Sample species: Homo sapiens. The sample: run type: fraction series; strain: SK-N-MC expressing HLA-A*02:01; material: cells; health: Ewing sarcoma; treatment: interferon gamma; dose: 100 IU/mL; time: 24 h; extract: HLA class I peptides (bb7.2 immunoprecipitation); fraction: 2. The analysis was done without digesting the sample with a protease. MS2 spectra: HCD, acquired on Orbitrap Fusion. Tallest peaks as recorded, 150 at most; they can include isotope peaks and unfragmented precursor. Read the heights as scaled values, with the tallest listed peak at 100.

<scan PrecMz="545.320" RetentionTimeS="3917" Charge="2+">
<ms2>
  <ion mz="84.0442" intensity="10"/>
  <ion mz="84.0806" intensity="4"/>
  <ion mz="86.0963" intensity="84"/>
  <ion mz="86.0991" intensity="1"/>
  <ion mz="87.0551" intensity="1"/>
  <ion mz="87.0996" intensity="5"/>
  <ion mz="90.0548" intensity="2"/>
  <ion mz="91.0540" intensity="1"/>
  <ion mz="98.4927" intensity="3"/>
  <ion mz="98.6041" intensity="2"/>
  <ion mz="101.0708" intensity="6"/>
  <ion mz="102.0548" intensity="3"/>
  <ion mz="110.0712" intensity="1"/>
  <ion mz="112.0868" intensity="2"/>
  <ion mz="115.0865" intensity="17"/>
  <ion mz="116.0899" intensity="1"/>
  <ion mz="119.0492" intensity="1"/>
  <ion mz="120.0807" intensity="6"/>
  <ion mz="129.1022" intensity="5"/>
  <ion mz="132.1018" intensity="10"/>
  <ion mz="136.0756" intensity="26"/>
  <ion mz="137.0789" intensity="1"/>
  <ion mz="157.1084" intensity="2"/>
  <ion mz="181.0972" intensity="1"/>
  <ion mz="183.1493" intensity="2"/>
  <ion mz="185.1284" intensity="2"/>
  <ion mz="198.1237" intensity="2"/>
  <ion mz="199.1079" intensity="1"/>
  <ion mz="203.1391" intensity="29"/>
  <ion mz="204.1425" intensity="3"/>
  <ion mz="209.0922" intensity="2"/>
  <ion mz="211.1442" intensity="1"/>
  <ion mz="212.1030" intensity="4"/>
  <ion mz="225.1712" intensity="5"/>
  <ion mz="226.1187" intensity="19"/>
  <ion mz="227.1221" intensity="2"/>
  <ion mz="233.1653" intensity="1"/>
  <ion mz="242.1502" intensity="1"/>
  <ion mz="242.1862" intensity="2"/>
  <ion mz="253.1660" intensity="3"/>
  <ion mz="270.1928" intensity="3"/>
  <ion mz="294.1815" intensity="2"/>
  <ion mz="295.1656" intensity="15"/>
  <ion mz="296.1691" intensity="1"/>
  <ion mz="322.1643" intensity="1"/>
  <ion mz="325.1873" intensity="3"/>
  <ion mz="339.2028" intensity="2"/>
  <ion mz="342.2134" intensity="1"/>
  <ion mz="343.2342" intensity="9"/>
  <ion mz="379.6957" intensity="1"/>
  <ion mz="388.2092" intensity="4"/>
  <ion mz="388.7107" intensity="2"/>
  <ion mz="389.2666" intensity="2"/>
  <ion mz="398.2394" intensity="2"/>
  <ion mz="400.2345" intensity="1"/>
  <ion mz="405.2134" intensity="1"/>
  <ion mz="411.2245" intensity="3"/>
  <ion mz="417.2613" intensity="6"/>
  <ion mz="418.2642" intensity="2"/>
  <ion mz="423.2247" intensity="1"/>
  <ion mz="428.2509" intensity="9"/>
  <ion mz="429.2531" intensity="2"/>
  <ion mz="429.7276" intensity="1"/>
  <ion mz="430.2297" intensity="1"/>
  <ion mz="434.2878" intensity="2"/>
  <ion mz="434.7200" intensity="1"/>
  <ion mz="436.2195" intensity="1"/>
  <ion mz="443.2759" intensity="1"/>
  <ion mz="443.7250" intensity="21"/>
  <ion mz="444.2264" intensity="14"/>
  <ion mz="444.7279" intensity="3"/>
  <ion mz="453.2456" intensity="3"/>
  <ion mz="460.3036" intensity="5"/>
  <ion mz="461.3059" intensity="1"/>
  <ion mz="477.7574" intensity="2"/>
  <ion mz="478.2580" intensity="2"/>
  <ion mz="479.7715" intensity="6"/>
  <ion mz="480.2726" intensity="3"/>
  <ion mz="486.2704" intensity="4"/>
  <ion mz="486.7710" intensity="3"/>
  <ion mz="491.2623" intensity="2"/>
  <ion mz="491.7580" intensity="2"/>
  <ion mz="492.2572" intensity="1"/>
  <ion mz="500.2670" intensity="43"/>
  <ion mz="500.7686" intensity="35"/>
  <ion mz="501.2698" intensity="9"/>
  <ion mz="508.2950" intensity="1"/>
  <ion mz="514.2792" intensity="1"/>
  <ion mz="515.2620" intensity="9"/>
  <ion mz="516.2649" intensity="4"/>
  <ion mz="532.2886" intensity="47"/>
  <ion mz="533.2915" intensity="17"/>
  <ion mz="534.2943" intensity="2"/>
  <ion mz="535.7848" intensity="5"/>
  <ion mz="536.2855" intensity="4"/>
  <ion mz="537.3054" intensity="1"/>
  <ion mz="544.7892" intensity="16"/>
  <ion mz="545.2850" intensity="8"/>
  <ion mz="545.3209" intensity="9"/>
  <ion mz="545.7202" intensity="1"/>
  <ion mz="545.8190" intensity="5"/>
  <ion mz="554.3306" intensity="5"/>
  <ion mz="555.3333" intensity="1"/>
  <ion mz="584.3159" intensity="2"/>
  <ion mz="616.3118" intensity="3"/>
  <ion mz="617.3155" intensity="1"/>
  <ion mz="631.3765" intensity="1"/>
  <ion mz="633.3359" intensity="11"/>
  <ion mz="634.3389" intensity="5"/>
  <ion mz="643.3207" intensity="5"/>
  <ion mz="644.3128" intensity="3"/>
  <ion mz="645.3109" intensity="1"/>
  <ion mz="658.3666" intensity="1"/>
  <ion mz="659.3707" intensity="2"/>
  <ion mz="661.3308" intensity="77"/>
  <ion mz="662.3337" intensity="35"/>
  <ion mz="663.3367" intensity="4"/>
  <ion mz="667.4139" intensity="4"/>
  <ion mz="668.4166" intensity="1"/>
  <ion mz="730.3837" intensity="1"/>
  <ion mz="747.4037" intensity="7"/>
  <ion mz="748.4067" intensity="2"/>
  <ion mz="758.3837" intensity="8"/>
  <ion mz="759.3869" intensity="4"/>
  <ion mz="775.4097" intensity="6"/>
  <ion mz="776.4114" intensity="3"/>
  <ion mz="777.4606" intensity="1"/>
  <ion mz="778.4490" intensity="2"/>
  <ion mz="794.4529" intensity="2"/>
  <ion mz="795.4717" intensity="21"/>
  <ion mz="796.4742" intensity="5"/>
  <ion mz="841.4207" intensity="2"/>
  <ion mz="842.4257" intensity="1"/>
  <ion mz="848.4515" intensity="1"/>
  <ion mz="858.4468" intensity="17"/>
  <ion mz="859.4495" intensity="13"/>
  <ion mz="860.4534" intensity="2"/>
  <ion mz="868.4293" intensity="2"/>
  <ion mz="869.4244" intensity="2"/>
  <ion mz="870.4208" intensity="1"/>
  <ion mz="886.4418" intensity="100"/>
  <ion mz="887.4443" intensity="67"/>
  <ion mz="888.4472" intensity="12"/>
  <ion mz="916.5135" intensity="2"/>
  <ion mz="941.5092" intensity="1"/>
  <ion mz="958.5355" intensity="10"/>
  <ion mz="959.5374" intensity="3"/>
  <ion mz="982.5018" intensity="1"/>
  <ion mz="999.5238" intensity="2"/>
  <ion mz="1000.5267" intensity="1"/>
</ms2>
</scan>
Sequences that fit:
#1 KLTPNLQYI 0.99
Modifications: none; Elemental formula: C51H84N12O14; Calculated monoisotopic mass: 1088.6230 Da; Backbone bonds with an ion: 6 of 8; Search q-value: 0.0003; Taxon: Homo sapiens; Observed mass: 1088.625 Da
Fragment ions: imm Q-NH3 84.0442; imm K-NH3 84.0806; imm L/I 86.0963; imm N 87.0551; imm L/I M+1 87.0996; imm Q 101.0708; y1 132.1018; imm Y 136.0756; imm Y M+1 137.0789; b2 242.1862; y2 295.1656; y2 M+1 296.1691; internal-PNL 325.1873; b3 343.2342; b7(2+) 398.2394; y3-H2O 405.2134; y3 423.2247; internal-PNLQ 453.2456; b8(2+) 479.7715; b8(2+) M+1 480.2726; b5-NH3 537.3054; parent(2+) 545.3209; parent(2+) M+1 545.8190; b5 554.3306; b5 M+1 555.3333; internal-PNLQY 616.3118; internal-PNLQY M+1 617.3155; b6 667.4139; b6 M+1 668.4166; y6-NH3 730.3837; y6 747.4037; y6 M+1 748.4067; b7-H2O 777.4606; b7-NH3 778.4490; b7 795.4717; b7 M+1 796.4742; y7 848.4515; b8-NH3 941.5092; b8 958.5355; b8 M+1 959.5374
Looks chimeric with: RLFDEPQLA, 2+, precursor 544.79. Ions: y1 90.0548; y2 203.1391; b2 270.1928; b3 417.2613; y4 428.2509; b4 532.2886; b5 661.3308; b6 758.3837; b7 886.4418; b8 999.5238